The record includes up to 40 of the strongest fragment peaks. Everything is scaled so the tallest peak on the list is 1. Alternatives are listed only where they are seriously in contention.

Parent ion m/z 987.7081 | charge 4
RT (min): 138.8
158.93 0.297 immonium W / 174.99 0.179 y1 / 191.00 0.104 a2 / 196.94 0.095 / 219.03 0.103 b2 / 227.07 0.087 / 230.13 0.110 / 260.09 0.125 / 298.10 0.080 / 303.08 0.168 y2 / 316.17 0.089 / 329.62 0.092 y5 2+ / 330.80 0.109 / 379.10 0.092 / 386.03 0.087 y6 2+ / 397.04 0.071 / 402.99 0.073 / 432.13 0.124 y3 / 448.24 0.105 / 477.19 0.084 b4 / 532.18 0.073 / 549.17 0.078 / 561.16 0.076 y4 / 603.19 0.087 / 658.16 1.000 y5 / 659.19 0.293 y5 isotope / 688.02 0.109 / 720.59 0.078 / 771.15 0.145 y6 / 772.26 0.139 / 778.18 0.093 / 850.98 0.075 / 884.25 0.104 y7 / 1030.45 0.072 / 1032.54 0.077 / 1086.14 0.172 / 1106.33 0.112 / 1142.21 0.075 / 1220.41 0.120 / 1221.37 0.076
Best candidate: AFEETQIDIPGGGSHGGSTMSLWEVM(ox)QSDLIPEEQR (45%); AFEETQIDIPGGGSHGGSTM(ox)SLWEVMQSDLIPEEQR (45%)
Localization is not certain.
Protein: Plectin (PLEC, Q15149); Species: Homo sapiens

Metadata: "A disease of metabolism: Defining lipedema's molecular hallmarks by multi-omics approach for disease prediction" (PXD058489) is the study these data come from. Organism(s): Homo sapiens. Sample details: run type: fraction series; material: subcutaneous adipose tissue; fraction: gel slice 1. Digested with trypsin. Run on Orbitrap Fusion Lumos. Fragment masses are of low resolution, good to about 0.5 m/z.